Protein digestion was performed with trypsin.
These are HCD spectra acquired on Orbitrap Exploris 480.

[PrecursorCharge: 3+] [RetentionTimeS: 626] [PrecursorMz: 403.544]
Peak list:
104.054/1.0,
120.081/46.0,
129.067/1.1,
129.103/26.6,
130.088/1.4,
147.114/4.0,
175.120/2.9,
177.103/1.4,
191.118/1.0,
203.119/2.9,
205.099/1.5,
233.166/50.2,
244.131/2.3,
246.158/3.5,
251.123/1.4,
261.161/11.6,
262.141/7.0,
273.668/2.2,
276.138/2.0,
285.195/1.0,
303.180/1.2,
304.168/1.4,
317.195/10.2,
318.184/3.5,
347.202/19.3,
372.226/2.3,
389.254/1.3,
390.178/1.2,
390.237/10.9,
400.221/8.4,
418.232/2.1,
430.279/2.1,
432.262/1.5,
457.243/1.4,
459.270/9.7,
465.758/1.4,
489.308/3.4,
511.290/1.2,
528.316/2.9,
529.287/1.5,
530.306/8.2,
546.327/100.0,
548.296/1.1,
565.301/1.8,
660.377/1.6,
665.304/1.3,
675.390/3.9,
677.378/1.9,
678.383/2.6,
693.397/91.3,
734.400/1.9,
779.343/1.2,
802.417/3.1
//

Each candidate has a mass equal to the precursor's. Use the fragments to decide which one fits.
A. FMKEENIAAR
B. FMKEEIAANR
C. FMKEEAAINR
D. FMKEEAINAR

Candidate A. Per candidate, the matched b and y ions number 9 for A, 4 for B, 4 for C and 5 for D.

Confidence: 0.99
Ion assignments: y1 at 175.12, y2 at 246.16, y3 at 317.20, y4 at 430.28, y7 at 802.42, y8++ at 465.76, b5 at 665.30, b6 at 779.34, b6++ at 390.18, y8-NH3++ at 457.24, a2 at 251.12, Imm-M at 104.05, Imm-F at 120.08
Probable co-eluting peptide: IFGVKDK, 2+, precursor 403.74. Ions: y1 at 147.11, b2 at 261.16, y2 at 262.14, b3 at 318.18, y3 at 390.24, y4 at 489.31, y5 at 546.33, b6 at 660.38, y6 at 693.40